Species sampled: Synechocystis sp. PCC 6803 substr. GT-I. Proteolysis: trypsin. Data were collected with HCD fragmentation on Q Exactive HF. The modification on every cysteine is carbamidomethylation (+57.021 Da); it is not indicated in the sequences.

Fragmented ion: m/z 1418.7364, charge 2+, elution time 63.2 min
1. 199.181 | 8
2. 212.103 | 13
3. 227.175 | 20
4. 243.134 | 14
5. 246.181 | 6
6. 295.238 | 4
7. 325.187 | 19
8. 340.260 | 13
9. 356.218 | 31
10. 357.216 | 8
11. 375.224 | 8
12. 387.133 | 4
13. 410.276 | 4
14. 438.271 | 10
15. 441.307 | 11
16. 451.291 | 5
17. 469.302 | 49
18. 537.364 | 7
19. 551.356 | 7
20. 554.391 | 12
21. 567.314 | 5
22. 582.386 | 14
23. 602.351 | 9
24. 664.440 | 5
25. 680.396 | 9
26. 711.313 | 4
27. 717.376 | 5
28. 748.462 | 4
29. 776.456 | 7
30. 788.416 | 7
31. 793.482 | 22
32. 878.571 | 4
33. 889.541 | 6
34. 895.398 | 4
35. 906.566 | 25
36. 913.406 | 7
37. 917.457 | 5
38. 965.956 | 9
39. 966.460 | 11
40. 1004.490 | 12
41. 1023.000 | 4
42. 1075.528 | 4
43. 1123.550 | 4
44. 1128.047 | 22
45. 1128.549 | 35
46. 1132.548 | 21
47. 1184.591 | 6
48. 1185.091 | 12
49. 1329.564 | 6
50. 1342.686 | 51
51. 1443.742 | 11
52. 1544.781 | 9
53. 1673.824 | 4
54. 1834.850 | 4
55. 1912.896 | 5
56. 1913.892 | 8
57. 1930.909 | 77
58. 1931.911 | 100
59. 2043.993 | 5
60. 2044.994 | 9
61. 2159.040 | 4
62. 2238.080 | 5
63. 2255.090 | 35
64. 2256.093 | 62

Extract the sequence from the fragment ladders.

At charge 2+, a precursor m/z of 1418.7364 gives a neutral mass of 2835.458 Da.

In the y series, reading runs from the C-terminus and begins at water plus a proton (19.018):
y2 246.181: +227.163 = possibly K + V (order not shown)
y3 375.224: +129.043 = E
y5 602.351: +227.127 = possibly A + R, or L/I + N, or Q + V (order not shown)
y6 717.376: +115.025 = D
y7 788.416: +71.040 = A
y8 917.457: +129.041 = E
y9 1004.490: +87.033 = S
y10 1075.528: +71.038 = A
y11 1132.548: +57.020 = G
y13 1342.686: +210.138 = possibly L/I + P (order not shown)
y14 1443.742: +101.056 = T
y15 1544.781: +101.039 = T
y16 1673.824: +129.043 = E
y18 1930.909: +257.085 = possibly C(+57.02) + P, or E + Q (order not shown)
y19 2043.993: +113.084 = L/I
y21 2255.090: +211.097 = possibly N + P (order not shown)
The last y ion falls 581.38 short of MH+, which corresponds to a stretch that the mass alone does not identify

b ladder, starting at 1.007 for a proton, read from the N-terminus:
b2 227.175: +226.168 = perhaps L/I + L/I
b3 340.260: +113.085 = L/I
b4 469.302: +129.042 = E
b5 582.386: +113.084 = L/I
b7 793.482: +211.096 = possibly N + P (order not shown)
b8 906.566: +113.084 = L/I

From these steps alone: (226.168 Da)LEL(211.096 Da)L(257.085 Da)ETT(210.138 Da)GASEAD(227.127 Da)E(227.163 Da). I and L are not distinguished.

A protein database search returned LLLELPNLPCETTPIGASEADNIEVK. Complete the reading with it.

226.168 Da is LL, whose residues add up to 226.168.
211.096 Da is PN, whose residues add up to 211.096.
257.085 Da is PC[Carbamidomethyl], whose residues add up to 257.083.
210.138 Da is PI, whose residues add up to 210.137.
227.127 Da is NI, whose residues add up to 227.127.
227.163 Da is VK, whose residues add up to 227.163.
The peptide's calculated mass is 2835.458 Da.

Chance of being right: 0.99
Interpreted peaks:
  199.181 a_2
  212.103 internal PN
  227.175 b_2
  243.134 internal LE
  246.181 y_2
  325.187 internal LPN
  340.260 b_3
  356.218 internal LLE
  357.216 y_3-H2O
  375.224 y_3
  387.133 internal PCE
  438.271 internal LPNL
  441.307 a_4
  451.291 b_4-H2O
  469.302 b_4
  554.391 a_5
  582.386 b_5
  602.351 y_5
  711.313 internal PNLPCE
  717.376 y_6
  776.456 b_7-NH3
  788.416 y_7
  793.482 b_7
  878.571 a_8
  889.541 b_8-NH3
  906.566 b_8
  917.457 y_8
  965.956 y_18 2+
  966.460 y_18 2+ 13C
  1004.490 y_9
  1075.528 y_10
  1128.047 y_21 2+
  1128.549 y_21 2+ 13C
  1132.548 y_11
  1184.591 y_22 2+
  1185.091 y_22 2+ 13C
  1342.686 y_13
  1443.742 y_14
  1544.781 y_15
  1673.824 y_16
  1912.896 y_18-H2O
  1913.892 y_18-NH3
  1930.909 y_18
  1931.911 y_18 13C
  2043.993 y_19
  2044.994 y_19 13C
  2255.090 y_21
  2256.093 y_21 13C